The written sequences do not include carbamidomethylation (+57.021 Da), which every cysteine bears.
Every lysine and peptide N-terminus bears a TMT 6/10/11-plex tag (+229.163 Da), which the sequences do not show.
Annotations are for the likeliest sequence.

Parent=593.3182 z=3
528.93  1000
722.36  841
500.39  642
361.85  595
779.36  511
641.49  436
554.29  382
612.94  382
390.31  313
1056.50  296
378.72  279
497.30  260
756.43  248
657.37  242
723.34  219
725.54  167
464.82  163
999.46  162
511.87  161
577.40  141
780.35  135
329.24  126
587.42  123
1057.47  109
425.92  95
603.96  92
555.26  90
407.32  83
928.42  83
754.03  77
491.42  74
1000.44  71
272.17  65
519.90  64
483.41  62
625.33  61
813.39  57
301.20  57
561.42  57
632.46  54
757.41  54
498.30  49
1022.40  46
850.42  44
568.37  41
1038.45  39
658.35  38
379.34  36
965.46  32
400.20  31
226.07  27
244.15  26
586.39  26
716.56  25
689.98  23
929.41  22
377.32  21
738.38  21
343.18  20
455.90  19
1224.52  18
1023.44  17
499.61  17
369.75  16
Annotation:
- y2, 272.17
- y3, 329.24
- y8++, 361.85
- b6++, 378.72
- y9++, 390.31
- y4, 400.20
- b7++, 407.32
- y10++, 425.92
- b8++, 464.82
- y11++, 483.41
- b9-H2O++, 491.42
- y5, 497.30
- y5 isotope, 498.30
- b9++, 500.39
- y12++, 511.87
- b10-H2O++, 519.90
- b10++, 528.93
- y6, 554.29
- y6 isotope, 555.26
- y13++, 561.42
- b11++, 577.40
- b4, 586.39
- precursor-H2O+++, 587.42
- b12-H2O++, 603.96
- b12++, 612.94
- b13-H2O++, 632.46
- b13++, 641.49
- b5, 657.37
- b5 isotope, 658.35
- b14++, 689.98
- y8, 722.36
- y8 isotope, 723.34
- b15++, 725.54
- b6-H2O, 738.38
- b16++, 754.03
- b6, 756.43
- b6 isotope, 757.41
- y9, 779.36
- y9 isotope, 780.35
- b7, 813.39
- y10, 850.42
- b8, 928.42
- b8 isotope, 929.41
- y11, 965.46
- b9, 999.46
- b9 isotope, 1000.44
- y12, 1022.40
- y12 isotope, 1023.44
- b10-H2O, 1038.45
- b10, 1056.50
- b10 isotope, 1057.47
- b12, 1224.52
Candidate: GEIGAVGN[+0.9840]AGPAGPAGPR 0.99
Formula: C73[13C]4H125N22[15N]O25 | Calculated mass: 1776.9322 Da | Precursor error: +0.3 ppm | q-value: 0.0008 | Measured neutral mass: 1776.933 Da | Stretches of unproven order: G1-G4, P17-R18

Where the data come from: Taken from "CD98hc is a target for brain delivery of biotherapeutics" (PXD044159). The analysed material came from Homo sapiens. The protease used was trypsin. Which instrument and fragmentation? Orbitrap Fusion and CID. Fragment masses are of low resolution, good to about 0.5 m/z.